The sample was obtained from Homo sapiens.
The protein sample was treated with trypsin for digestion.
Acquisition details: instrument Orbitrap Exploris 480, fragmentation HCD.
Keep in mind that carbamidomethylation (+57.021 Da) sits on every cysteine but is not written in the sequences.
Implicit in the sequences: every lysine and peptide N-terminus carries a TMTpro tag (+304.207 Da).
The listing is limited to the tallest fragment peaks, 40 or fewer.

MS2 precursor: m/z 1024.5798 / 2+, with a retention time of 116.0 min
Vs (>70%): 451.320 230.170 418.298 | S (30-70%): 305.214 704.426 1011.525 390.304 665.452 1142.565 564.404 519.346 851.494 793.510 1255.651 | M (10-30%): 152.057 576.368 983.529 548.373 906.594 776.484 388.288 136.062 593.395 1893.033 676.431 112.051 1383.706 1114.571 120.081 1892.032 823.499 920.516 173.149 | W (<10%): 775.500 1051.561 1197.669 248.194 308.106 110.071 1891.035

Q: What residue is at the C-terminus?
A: K, lysine.

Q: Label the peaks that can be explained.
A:
y1 +K: 451.320
y2 +L: 564.404
y3 +T: 665.452
y4 +Q: 793.510
y5 +I: 906.594
y7 +CM: 1197.669
b1 +L: 418.298
b2 +T: 519.346
b3 +G: 576.368
b4 +Q: 704.426
b5 +F: 851.494
b6 +C: 1011.525
b7 +M: 1142.565
b8 +I: 1255.651
b9 +Q: 1383.706
y4-H2O: 775.500
y4-NH3: 776.484
a1: 390.304
a3: 548.373
a4: 676.431
a5: 823.499
a6: 983.529
a7: 1114.571
int(FC): 308.106
F immonium: 120.081
tag ion: 305.214

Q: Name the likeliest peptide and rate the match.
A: LTGQFCMIQTLK
Confidence: 99%

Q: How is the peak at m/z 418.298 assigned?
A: The signal at m/z 418.298 corresponds to b1, namely the first residue (L), charge 1+.